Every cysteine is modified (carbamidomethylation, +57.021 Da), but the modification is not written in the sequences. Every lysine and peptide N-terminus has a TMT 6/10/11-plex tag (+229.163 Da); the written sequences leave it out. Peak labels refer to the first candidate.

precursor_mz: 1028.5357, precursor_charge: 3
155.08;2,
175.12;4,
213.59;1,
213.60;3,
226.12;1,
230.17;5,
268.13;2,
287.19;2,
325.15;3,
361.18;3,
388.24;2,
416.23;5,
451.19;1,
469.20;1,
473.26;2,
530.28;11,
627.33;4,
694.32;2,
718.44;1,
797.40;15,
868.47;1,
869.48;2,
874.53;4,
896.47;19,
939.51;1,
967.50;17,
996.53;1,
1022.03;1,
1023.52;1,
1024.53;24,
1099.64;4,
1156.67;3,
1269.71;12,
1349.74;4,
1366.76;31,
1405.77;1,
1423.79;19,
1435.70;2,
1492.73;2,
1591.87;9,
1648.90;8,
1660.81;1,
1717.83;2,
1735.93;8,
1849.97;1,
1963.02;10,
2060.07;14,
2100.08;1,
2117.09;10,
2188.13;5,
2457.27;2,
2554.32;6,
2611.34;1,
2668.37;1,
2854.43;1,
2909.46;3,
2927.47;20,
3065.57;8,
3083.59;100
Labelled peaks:
y1 +R 175.12
y3 +GE 361.18
y4 +K 718.44
y6 +GV 874.53
y8 +PQ 1099.64
y9 +G 1156.67
y10 +P[+15.9949] 1269.71
y11 +P 1366.76
y12 +G 1423.79
y14 +PA 1591.87
y15 +G 1648.90
y16 +S 1735.93
y16^2 868.47
y18 +GG 1849.97
y19 +P[+15.9949] 1963.02
y20 +P 2060.07
y21 +G 2117.09
y22 +A 2188.13
y25 +P[+15.9949]GV 2457.27
y26 +P 2554.32
y27 +G 2611.34
y28 +G 2668.37
b1 +G 287.19
b2 +E 416.23
b3 +G 473.26
b4 +G 530.28
b5 +P 627.33
b7 +P[+15.9949]G 797.40
b8 +V 896.47
b9 +A 967.50
b10 +G 1024.53
b15 1435.70
b16 +G 1492.73
b18 +PA 1660.81
b19 +G 1717.83
b29 2909.46
y11-17 1349.74
y12-18 1405.77
y20-17^2 1022.03
y21-17 2100.08
a2 388.24
a9 939.51
a10 996.53
precursor 3083.59
int GP 155.08
int PQ 226.12
int GPP[+15.9949] 268.13
int GGPP[+15.9949] 325.15
int PP[+15.9949]GGSG 469.20
intact tag 230.17
First choice: GEGGPP[+15.9949]GVAGPP[+15.9949]GGSGPAGPP[+15.9949]GPQGVKGER
Confidence in the match: medium, 70%
Observed mass: 3082.585 Da

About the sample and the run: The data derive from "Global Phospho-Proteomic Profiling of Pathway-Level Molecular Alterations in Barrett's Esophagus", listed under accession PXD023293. Source organism: Homo sapiens. Sample conditions: material: esophageal biopsy; multiplexed: Barrett's esophagus, paired adjacent normal and non-Barrett's control biopsies. Cleavage enzyme: trypsin. The instrument used was Q Exactive HF-X. Fragment peaks have been charge-reduced to 1+ wherever their charge could be determined.